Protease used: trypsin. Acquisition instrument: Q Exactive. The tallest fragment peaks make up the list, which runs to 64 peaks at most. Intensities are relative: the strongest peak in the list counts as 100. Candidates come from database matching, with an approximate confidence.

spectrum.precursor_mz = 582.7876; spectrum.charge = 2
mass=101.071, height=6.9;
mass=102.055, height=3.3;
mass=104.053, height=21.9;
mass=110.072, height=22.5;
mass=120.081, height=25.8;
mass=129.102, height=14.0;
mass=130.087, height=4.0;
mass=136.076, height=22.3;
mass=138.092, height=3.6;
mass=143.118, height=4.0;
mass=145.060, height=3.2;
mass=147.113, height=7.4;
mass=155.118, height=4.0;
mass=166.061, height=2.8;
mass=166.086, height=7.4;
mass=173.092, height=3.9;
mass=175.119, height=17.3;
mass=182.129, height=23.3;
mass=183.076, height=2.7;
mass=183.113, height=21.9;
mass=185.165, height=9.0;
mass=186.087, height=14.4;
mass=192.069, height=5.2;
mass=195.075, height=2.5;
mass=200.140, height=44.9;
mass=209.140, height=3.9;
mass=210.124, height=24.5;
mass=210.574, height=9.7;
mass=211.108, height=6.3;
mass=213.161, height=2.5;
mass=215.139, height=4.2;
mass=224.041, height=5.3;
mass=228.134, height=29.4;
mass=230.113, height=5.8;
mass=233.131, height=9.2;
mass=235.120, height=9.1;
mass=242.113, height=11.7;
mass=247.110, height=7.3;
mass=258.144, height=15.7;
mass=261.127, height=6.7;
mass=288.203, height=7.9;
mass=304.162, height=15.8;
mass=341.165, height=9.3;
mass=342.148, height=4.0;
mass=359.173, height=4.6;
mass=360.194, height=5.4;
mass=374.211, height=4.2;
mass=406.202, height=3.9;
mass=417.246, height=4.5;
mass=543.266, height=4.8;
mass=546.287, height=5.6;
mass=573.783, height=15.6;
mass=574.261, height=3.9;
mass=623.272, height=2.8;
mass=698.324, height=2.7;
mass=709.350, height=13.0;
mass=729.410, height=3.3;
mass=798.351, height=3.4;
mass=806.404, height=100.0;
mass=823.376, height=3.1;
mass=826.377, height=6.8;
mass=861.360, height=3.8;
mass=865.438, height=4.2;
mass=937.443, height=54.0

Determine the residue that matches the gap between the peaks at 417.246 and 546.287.
Gap: 129.041 | Match: glutamate (E) | Residue mass: 129.043

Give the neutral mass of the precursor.
1163.561 Da, i.e. (m/z − 1.00728) × 2.

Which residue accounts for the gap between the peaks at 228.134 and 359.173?
With a residue mass of 131.040, methionine (M) matches the gap of 131.039.

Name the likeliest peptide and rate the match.
QVMPYEELR (0.99)

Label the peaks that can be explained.
175.12 y1; 288.20 y2; 417.25 y3; 546.29 y4; 709.35 y5; 806.40 y6; 937.44 y7; 228.13 b2; 359.17 b3; 210.12 b2-18; 211.11 b2-17; 341.17 b3-18; 342.15 b3-17; 101.07 a1; 200.14 a2; 573.78 precursor-18^2+; 102.06 immonium E; 104.05 immonium M; 136.08 immonium Y

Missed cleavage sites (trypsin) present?
No.